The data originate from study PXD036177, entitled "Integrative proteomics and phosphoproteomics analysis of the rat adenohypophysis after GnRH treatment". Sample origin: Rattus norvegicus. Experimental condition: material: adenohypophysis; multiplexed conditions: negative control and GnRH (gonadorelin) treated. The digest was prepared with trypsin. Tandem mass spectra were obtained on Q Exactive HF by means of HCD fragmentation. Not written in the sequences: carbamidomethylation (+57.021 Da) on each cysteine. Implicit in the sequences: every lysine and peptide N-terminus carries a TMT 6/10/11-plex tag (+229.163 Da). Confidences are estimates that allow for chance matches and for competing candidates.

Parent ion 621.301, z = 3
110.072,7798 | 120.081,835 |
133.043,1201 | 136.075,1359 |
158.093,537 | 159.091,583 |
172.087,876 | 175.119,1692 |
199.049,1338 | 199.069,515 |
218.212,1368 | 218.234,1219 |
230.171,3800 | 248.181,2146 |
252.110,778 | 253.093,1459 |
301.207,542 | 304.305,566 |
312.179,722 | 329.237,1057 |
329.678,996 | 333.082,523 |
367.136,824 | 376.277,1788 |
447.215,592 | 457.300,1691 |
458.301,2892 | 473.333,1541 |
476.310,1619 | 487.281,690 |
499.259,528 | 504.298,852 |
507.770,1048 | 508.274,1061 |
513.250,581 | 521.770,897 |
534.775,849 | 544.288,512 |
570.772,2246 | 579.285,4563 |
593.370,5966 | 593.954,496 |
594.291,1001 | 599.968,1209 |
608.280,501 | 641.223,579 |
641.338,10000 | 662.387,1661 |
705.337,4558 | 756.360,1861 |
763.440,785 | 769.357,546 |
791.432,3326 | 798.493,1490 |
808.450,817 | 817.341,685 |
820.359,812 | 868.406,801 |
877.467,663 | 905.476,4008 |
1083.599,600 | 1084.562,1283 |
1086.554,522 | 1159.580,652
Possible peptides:
  VFWENHDPTQGM[+15.9949]R - 0.99
Monoisotopic mass: 1860.8780 Da
Backbone bonds with an ion: 9 of 12
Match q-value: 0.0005
Protein's organism: Rattus norvegicus
Measured neutral mass: 1860.881 Da
Peak assignments: 110.072 (Imm-H), 120.081 (Imm-F), 158.093 (y1-17), 159.091 (Imm-W), 175.119 (y1), 230.171 (whole tag), 329.237 (b1), 367.136 (NHD internal), 458.301 (b2-18), 476.310 (b2), 521.770 (b6^2), 544.288 (y5-64), 570.772 (b7-17^2), 579.285 (b7^2), 599.968 (parent-64^3), 608.280 (y5), 641.338 (y6-64), 662.387 (b3), 705.337 (y6), 756.360 (y7-64), 763.440 (a4), 791.432 (b4), 820.359 (y7), 905.476 (b5)